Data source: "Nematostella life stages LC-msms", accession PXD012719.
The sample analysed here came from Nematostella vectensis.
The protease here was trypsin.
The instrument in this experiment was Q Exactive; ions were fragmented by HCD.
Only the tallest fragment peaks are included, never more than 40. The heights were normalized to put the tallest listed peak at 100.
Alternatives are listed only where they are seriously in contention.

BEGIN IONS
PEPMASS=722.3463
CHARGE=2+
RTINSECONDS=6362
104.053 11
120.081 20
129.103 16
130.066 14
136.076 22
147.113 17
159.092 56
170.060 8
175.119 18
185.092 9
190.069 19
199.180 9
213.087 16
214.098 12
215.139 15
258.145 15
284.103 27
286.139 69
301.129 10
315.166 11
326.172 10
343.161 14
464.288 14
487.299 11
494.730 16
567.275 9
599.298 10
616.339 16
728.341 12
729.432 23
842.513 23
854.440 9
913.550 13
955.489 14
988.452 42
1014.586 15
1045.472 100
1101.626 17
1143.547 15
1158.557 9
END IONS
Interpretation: GDLIGPYENYFR
Conf.: firm
Chemical formula: C67H94N16O20
Theoretical neutral mass: 1442.6830 Da
Error: -3.4 ppm
Bond coverage: 6 of 11
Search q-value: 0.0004
Species: Nematostella vectensis
Assigned peaks:
  120.08 imm. F
  136.08 imm. Y
  175.12 y1
  258.15 a3
  286.14 b3
  494.73 y7++
  599.30 y4
  728.34 y5
  988.45 y7
  1045.47 y8
  1158.56 y9